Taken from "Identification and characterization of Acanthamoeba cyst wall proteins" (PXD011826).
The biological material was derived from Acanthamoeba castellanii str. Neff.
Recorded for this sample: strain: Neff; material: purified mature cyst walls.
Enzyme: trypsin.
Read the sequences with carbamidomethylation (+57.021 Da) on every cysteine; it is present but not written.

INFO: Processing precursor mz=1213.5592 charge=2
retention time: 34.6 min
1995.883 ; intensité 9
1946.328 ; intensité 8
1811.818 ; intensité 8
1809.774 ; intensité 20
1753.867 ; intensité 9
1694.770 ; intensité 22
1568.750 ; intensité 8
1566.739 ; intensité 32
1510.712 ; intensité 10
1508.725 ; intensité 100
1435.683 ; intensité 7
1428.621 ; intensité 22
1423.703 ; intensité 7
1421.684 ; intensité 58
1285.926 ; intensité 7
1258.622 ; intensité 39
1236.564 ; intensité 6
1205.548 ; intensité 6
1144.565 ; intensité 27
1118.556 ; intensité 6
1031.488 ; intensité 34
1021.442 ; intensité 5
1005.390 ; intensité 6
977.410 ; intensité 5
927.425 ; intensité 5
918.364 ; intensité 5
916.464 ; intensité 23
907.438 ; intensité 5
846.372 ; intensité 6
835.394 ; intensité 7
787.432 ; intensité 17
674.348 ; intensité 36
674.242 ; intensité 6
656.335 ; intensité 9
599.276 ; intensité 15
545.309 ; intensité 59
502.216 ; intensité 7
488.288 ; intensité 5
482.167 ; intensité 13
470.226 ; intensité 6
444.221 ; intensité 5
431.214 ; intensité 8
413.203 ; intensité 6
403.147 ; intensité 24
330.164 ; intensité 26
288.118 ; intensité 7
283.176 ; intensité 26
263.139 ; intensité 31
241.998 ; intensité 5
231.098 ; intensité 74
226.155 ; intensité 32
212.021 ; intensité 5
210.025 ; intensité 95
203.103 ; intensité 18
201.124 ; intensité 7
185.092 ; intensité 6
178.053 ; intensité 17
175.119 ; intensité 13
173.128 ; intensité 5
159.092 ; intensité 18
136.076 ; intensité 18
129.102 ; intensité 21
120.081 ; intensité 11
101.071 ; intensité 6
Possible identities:
  TEVTGEDWSYNLDEIEGPKPF (confidence 99%)
Mods: none; Elemental formula: C109H156N24O39; Monoisotopic mass: 2425.0962 Da; Bond coverage: 13 of 20; Source protein: Ribosomal L18p/L5e family (ACA1_378220, L8GRC7); Protein's organism: Acanthamoeba castellanii; Neutral mass: 2425.104 Da; Specificity: one end was not made by the enzyme; Order not fixed by the main ion series: T1-E2, G5-W8, N11-L12, P18-K19, P20-F21
Marked peaks: 120.08 immonium F | 136.08 immonium Y | 159.09 immonium W | 173.13 VT-28 internal | 201.12 VT internal | 203.10 a2 | 226.16 PK internal | 231.10 b2 | 263.14 y2 | 283.18 GPK internal | 288.12 TGE internal | 330.16 b3 | 403.15 TGED internal | 413.20 b4-18 | 431.21 b4 | 470.23 b5-18 | 488.29 y4 | 545.31 y5 | 599.28 b6-18 | 656.34 y6-18 | 674.35 y6 | 787.43 y7 | 916.46 y8 | 1031.49 y9 | 1258.62 y11 | 1421.68 y12 | 1508.73 y13 | 1995.88 y17